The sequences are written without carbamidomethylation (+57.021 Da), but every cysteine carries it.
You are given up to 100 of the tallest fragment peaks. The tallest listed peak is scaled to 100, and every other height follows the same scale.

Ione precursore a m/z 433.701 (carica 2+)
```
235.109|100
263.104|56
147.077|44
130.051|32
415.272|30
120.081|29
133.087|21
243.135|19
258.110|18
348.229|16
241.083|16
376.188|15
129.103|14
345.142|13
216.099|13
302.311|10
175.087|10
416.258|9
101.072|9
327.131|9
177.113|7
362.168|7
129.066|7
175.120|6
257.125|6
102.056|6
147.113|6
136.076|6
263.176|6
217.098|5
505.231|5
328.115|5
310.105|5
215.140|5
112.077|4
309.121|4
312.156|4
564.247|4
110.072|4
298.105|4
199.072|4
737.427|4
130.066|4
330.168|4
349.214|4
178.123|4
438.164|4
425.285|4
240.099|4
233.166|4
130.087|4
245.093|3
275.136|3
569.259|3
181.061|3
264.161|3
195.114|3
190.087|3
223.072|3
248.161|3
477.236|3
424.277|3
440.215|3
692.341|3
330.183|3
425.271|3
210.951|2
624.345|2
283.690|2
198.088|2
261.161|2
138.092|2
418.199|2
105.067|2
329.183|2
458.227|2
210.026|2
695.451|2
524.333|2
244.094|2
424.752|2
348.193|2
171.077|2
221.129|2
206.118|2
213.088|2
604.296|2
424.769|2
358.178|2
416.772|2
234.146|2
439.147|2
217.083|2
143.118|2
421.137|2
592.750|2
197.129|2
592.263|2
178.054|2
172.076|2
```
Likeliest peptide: DFLESQQ (near certain, 98%)
Modifications: none
Bonds covered: 5 of 6
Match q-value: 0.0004
What each peak is: {"235.109": "a2", "263.104": "b2", "147.077": "y1", "130.051": "y1-NH3", "120.081": "immonium F", "243.135": "int LE", "258.110": "y2-NH3", "376.188": "b3", "345.142": "y3-NH3", "216.099": "int SQ", "101.072": "immonium Q", "362.168": "y3", "129.066": "y1-H2O", "257.125": "y2-H2O", "102.056": "immonium E", "505.231": "b4", "215.140": "int LE-CO", "312.156": "int LES-H2O", "199.072": "int ES-H2O", "330.168": "int LES", "233.166": "int FL-CO", "245.093": "b2-H2O", "275.136": "y2", "477.236": "a4", "198.088": "int SQ-H2O", "261.161": "int FL", "458.227": "int LESQ", "348.193": "a3", "604.296": "y5", "358.178": "b3-H2O", "217.083": "int ES", "592.263": "b5"}

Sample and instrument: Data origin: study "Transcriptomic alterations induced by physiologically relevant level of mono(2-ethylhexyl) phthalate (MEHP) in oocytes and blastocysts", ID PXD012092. Source species: Bos taurus. Sample conditions: material: in vitro matured oocytes (pool of 200). The sample was digested using trypsin. Acquisition was done on Q Exactive.